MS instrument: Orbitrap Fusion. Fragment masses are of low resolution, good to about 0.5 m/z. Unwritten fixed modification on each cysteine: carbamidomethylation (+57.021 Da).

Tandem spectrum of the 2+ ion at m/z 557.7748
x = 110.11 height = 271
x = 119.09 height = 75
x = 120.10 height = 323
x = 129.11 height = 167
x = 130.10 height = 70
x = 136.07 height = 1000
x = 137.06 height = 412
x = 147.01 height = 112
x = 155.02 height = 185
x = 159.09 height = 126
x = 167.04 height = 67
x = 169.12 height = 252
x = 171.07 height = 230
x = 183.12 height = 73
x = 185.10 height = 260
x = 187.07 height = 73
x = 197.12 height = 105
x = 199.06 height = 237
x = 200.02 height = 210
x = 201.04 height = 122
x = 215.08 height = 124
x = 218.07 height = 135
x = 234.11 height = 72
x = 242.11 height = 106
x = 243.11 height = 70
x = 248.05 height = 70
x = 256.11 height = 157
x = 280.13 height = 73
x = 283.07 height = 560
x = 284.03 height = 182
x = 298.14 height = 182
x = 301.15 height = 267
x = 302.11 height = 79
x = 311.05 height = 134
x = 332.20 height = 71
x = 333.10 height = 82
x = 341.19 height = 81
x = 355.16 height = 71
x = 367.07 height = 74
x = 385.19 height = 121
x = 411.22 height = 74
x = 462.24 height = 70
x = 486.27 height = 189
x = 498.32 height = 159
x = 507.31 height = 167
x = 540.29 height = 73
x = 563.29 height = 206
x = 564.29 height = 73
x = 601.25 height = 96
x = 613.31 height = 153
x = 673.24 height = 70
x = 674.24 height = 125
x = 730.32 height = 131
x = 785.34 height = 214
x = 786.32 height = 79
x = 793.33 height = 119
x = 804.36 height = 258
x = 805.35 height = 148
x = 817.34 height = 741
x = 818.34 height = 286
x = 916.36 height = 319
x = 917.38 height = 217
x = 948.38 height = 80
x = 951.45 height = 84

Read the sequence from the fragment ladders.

A neutral mass of 1113.535 Da follows from the precursor at m/z 557.7748 with charge 2+.

y series from the C-terminal end, starting value H2O + H+ (19.018):
y(n) 185.10: +166.08 = an unassigned stretch
y(n) 242.11: +57.01 = G
y(n) 355.16: +113.05 = L/I
y(n) 486.27: +131.11 = M
y(n) 601.25: +114.98 = D
y(n) 730.32: +129.07 = E
y(n) 817.34: +87.02 = S
y(n) 916.36: +99.02 = V
Step from the last y ion to MH+: 198.18 = maybe P + T, or V + V; order not shown

Take a proton (1.007) as the start and read the b series from the N-terminus:
b2 199.06: +198.05 = maybe P + T, or V + V; order not shown
b3 298.14: +99.08 = V
b4 385.19: +87.05 = S

From these steps alone: [gap 198.05]VSEDMLG[gap 166.08]. Read L as L or I.

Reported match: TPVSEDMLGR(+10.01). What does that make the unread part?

Gap 198.05 -> TP (198.100)
Gap 166.08 -> R(+10.01) (166.109)
Calculated mass 1113.536 Da; observed 1113.535 Da.

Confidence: 0.99
Fragment ions:
| m/z | ion |
|---|---|
| 167.04 | y1-18 |
| 171.07 | a2 |
| 185.10 | y1 |
| 199.06 | b2 |
| 242.11 | y2 |
| 280.13 | b3-18 |
| 298.14 | b3 |
| 301.15 | y5(2+) |
| 355.16 | y3 |
| 367.07 | b4-18 |
| 385.19 | b4 |
| 486.27 | y4 |
| 507.31 | y9(2+) |
| 601.25 | y5 |
| 730.32 | y6 |
| 817.34 | y7 |
| 818.34 | y7+i |
| 916.36 | y8 |
| 917.38 | y8+i |